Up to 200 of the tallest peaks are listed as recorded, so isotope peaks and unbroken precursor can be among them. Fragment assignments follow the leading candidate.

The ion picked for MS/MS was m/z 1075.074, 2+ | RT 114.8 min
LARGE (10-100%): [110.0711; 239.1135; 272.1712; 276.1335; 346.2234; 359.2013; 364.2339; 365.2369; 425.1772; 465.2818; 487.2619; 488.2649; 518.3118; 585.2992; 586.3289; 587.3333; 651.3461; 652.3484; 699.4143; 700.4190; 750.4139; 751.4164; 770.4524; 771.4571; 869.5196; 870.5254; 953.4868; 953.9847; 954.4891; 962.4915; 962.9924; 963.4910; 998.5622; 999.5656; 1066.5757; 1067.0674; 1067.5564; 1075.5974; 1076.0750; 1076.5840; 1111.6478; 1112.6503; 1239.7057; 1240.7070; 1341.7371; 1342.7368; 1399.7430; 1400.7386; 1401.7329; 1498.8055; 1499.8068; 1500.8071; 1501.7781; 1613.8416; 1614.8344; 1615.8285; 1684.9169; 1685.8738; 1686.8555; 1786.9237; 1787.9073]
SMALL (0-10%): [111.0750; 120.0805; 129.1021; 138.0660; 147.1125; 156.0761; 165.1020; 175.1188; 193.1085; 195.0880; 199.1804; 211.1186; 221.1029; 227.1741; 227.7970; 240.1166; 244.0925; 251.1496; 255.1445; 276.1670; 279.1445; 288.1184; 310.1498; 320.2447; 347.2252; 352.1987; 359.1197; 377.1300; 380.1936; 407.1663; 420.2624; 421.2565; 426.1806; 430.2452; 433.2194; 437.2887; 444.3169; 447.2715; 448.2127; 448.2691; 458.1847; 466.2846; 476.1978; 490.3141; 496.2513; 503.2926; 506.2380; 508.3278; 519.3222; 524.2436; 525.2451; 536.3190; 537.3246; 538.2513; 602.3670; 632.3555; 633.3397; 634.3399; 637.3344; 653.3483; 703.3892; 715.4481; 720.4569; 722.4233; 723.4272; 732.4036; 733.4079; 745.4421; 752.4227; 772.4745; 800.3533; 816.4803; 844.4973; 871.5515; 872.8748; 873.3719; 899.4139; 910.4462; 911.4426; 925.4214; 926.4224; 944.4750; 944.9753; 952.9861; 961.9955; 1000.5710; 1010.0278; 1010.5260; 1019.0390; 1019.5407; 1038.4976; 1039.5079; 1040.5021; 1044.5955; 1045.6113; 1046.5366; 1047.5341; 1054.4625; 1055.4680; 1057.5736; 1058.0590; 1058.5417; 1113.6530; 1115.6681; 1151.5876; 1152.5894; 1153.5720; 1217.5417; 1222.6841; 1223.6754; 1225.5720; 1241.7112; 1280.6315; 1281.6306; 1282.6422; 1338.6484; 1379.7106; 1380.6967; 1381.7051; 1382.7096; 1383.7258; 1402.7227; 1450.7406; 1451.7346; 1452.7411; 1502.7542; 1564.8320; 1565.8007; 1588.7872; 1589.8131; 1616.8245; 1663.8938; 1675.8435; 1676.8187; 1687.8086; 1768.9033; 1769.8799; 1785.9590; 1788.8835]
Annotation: 175.1188 [y1 +R], 272.1712 [y2 +P], 359.2013 [y3 +S], 430.2452 [y4 +A], 487.2619 [y5 +G], 586.3289 [y6 +V], 699.4143 [y7 +L], 770.4524 [y8 +A], 869.5196 [y9 +V], 998.5622 [y10 +E], 1111.6478 [y11 +L], 1239.7057 [y12 +Q], 1399.7430 [y13 +C[+57.0215]], 1498.8055 [y14 +V], 1613.8416 [y15 +D], 961.9955 [y18²⁺ +HTA], 227.1741 [b2 +LL], 364.2339 [b3 +H], 465.2818 [b4 +T], 536.3190 [b5 +A], 651.3461 [b6 +D], 750.4139 [b7 +V], 910.4462 [b8 +C[+57.0215]], 1038.4976 [b9 +Q], 1151.5876 [b10 +L], 1280.6315 [b11 +E], 1379.7106 [b12 +V], 1450.7406 [b13 +A], 255.1445 [y2-NH3], 1222.6841 [y12-NH3], 1768.9033 [y17-NH3], 952.9861 [y18-H2O²⁺], 953.4868 [y18-NH3²⁺], 1010.0278 [y19-NH3²⁺], 346.2234 [b3-H2O], 447.2715 [b4-H2O], 518.3118 [b5-H2O], 633.3397 [b6-H2O], 732.4036 [b7-H2O], 199.1804 [a2], 437.2887 [a4], 508.3278 [a5], 722.4233 [a7], 211.1186 [HT-CO internal], 221.1029 [HT-H2O internal], 239.1135 [HT internal], 251.1496 [LH internal], 288.1184 [TAD internal], 310.1498 [HTA internal], 352.1987 [LHT internal], 425.1772 [HTAD internal], 110.0711 [imm. H], 111.0750 [imm. H M+1], 240.1166 [HT internal M+1], 347.2252 [b3-H2O M+1], 365.2369 [b3 M+1], 426.1806 [HTAD internal M+1], 466.2846 [b4 M+1], 488.2649 [y5 M+1], 537.3246 [b5 M+1], 587.3333 [y6 M+1], 634.3399 [b6-H2O M+1], 652.3484 [b6 M+1], 653.3483 [b6 M+2], 700.4190 [y7 M+1], 723.4272 [a7 M+1], 733.4079 [b7-H2O M+1], 751.4164 [b7 M+1], 752.4227 [b7 M+2], 771.4571 [y8 M+1], 870.5254 [y9 M+1], 911.4426 [b8 M+1], 953.9847 [y18-NH3²⁺ M+1], 954.4891 [y18-NH3²⁺ M+2], 999.5656 [y10 M+1], 1000.5710 [y10 M+2], 1010.5260 [y19-NH3²⁺ M+1], 1039.5079 [b9 M+1], 1040.5021 [b9 M+2], 1112.6503 [y11 M+1], 1113.6530 [y11 M+2], 1152.5894 [b10 M+1], 1240.7070 [y12 M+1], 1241.7112 [y12 M+2]
Ranked matches:
1. LLHTADVC[+57.0215]QLEVALVGASPR - 99%
Modifications: carbamidomethylation on C8 | Chemical formula: C93H157N27O29S | Bonds covered: 18 of 19 | Species: Mus musculus | Neutral mass: 2148.133 Da

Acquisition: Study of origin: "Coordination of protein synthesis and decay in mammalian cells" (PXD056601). The sample is from Mus musculus. Proteins were subjected to digestion with trypsin. Measured on Orbitrap Exploris 480 (HCD).